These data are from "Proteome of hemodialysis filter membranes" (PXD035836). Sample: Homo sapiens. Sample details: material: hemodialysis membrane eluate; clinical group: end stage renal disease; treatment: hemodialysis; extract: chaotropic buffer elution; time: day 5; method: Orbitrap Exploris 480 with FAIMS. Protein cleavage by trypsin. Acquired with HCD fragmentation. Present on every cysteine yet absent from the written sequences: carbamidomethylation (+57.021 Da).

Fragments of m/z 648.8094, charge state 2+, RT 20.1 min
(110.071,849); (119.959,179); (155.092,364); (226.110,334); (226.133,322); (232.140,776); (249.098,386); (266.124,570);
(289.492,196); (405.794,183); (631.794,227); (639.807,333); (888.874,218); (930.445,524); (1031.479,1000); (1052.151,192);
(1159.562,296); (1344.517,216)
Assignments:
y2	232.140
y8	930.445
y9	1031.479
y10	1159.562
b2	266.124
b2-NH3	249.098
p-H2O++	639.807
immonium H	110.071
Proposed peptide: HQTFAHEVDGR 90%
PTMs: none
Elemental formula: C55H81N19O18
Calculated mass: 1295.6007 Da
Explained intensity: 66%
Backbone bonds with an ion: 4 of 10
Protein match: Spectrin alpha chain, erythrocytic 1 (SPTA1, P02549)
Position in protein: 1541-1551
Precursor neutral mass: 1295.604 Da
Residues whose order the peaks leave open: F4-D9, G10-R11